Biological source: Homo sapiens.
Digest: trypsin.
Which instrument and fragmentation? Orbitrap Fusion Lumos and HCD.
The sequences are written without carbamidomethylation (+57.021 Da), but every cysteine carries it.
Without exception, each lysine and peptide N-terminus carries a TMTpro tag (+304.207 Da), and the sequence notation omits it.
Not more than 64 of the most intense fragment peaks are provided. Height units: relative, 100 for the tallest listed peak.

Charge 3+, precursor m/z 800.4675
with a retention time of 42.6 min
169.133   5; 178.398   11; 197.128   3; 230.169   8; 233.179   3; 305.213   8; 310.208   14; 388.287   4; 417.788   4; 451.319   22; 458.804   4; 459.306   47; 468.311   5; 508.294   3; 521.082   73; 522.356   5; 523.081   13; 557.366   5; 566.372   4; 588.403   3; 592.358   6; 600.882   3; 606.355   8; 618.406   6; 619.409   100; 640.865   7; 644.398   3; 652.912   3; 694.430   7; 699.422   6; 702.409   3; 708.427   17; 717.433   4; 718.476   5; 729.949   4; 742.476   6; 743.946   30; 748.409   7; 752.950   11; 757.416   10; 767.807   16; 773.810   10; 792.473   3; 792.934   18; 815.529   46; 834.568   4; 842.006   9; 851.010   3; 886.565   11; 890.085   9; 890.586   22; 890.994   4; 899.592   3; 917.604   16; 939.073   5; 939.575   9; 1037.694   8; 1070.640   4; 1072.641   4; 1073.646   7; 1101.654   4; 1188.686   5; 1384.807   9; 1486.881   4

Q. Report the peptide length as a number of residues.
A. Peptide length = 14 residues.

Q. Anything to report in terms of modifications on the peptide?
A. Yes, it bears phosphorylation on T3.

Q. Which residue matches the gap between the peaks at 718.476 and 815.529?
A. The gap amounts to 97.053; the matching residue is proline (P) at residue mass 97.053.

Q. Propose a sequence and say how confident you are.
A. {"PKT(ph)PVSSQAPVPAK": "very high"}

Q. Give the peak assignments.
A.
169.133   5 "int. PV-CO"; 178.398   11 "unassigned"; 197.128   3 "int. PV"; 230.169   8 "unassigned"; 233.179   3 "unassigned"; 305.213   8 "whole tag"; 310.208   14 "y3++"; 388.287   4 "unassigned"; 417.788   4 "b2++"; 451.319   22 "y1"; 458.804   4 "unassigned"; 459.306   47 "b3-H3PO4++"; 468.311   5 "unassigned"; 508.294   3 "b3++"; 521.082   73 "unassigned"; 522.356   5 "y2"; 523.081   13 "unassigned"; 557.366   5 "b5-H3PO4++"; 566.372   4 "unassigned"; 588.403   3 "unassigned"; 592.358   6 "unassigned"; 600.882   3 "b6-H3PO4++"; 606.355   8 "b5++"; 618.406   6 "unassigned"; 619.409   100 "y3"; 640.865   7 "b6-H2O++"; 644.398   3 "b7-H3PO4++"; 652.912   3 "unassigned"; 694.430   7 "unassigned"; 699.422   6 "unassigned"; 702.409   3 "unassigned"; 708.427   17 "b8-H3PO4++"; 717.433   4 "unassigned"; 718.476   5 "y4"; 729.949   4 "unassigned"; 742.476   6 "unassigned"; 743.946   30 "b9-H3PO4++"; 748.409   7 "b8-H2O++"; 752.950   11 "unassigned"; 757.416   10 "b8++"; 767.807   16 "parent-H3PO4+++"; 773.810   10 "unassigned"; 792.473   3 "b10-H3PO4++"; 792.934   18 "b9++"; 815.529   46 "y5"; 834.568   4 "b2"; 842.006   9 "b11-H3PO4++"; 851.010   3 "unassigned"; 886.565   11 "y6"; 890.085   9 "unassigned"; 890.586   22 "unassigned"; 890.994   4 "b11++"; 899.592   3 "unassigned"; 917.604   16 "b3-H3PO4"; 939.073   5 "unassigned"; 939.575   9 "unassigned"; 1037.694   8 "unassigned"; 1070.640   4 "unassigned"; 1072.641   4 "unassigned"; 1073.646   7 "unassigned"; 1101.654   4 "y8"; 1188.686   5 "y9"; 1384.807   9 "y11"; 1486.881   4 "b9-H3PO4"

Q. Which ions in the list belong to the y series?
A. y1, y2, y3, y4, y5, y6, y8, y9 and y11.

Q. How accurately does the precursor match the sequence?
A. The calculated m/z is 800.4675, so the error is 0.0 ppm.

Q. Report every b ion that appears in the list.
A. b2, b3, b5, b8, b9 and b11.

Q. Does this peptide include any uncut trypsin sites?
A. Yes, 1: after K2.